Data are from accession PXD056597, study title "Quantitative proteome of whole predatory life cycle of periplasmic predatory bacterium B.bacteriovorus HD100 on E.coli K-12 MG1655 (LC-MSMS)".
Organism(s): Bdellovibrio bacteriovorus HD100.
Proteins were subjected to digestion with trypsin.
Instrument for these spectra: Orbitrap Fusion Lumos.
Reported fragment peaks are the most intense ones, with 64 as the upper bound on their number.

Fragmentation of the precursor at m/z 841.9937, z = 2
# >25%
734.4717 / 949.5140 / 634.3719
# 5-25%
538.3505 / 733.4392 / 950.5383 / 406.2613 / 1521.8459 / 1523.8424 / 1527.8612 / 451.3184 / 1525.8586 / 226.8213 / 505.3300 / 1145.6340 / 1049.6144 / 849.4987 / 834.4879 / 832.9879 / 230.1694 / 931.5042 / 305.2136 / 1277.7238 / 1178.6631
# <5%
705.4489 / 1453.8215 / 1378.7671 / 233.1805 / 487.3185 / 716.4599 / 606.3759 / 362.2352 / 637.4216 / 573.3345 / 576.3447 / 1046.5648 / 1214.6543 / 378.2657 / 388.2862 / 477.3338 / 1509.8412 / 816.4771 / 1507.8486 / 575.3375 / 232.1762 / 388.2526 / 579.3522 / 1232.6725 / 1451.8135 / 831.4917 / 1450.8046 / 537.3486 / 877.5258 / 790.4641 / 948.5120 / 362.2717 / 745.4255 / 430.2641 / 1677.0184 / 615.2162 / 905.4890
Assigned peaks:
y1 451.3184
y2 538.3505
y3 637.4216
y4 734.4717
y5 849.4987
y6 950.5383
y7 1049.6144
y8 1178.6631
y9 1277.7238
b1 406.2613
b2 505.3300
b3 634.3719
b4 733.4392
b5 834.4879
b6 949.5140
b7 1046.5648
b8 1145.6340
b9 1232.6725
y4-H2O 716.4599
y5-H2O 831.4917
b2-H2O 487.3185
b5-H2O 816.4771
b6-H2O 931.5042
b9-H2O 1214.6543
a1 378.2657
a2 477.3338
a3 606.3759
a4 705.4489
parent-H2O++ 832.9879
tag ion 305.2136
Best hit: [+304.2071]-TVEVTDPVSK[+304.2071]
ID confidence: near certain, 99%
PTMs: a TMTpro tag on the N-terminus and a TMTpro tag on K10; Chemical formula: C62[13C]14H129N13[15N]4O24; Calculated mass: 1681.9747 Da; Precursor mass error: -1.1 ppm; Intensity explained: 77%; Bonds covered: 9 of 9; Protein's organism: Bdellovibrio bacteriovorus; Neutral mass: 1681.973 Da